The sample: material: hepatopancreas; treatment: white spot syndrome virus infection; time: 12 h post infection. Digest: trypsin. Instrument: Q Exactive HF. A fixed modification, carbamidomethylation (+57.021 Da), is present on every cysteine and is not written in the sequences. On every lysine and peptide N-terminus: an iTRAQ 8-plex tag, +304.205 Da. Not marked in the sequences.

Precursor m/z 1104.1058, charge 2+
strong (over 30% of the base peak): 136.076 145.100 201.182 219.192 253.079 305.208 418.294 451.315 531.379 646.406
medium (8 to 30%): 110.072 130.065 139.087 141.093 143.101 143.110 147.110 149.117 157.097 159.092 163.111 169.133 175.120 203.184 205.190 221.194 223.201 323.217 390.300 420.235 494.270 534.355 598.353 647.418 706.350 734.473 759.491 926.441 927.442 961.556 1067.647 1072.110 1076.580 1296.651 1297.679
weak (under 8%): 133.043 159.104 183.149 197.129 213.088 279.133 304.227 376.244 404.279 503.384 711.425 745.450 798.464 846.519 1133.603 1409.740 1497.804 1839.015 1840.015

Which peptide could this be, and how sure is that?
LIDISDDGYLSLM(+15.99)K (prob. 0.99)

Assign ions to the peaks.
imm(Y)	136.08
a1	390.30
b1	418.29
y1	451.32
a2	503.38
b2	531.38
y2-64	534.36
y2	598.35
b3	646.41
y3	711.43
y4-64	734.47
b4	759.49
y4	798.46
b5	846.52
b6	961.56
precursor-64^2	1072.11
b7	1076.58
b8	1133.60
b9	1296.65
b10	1409.74
y11-64	1497.80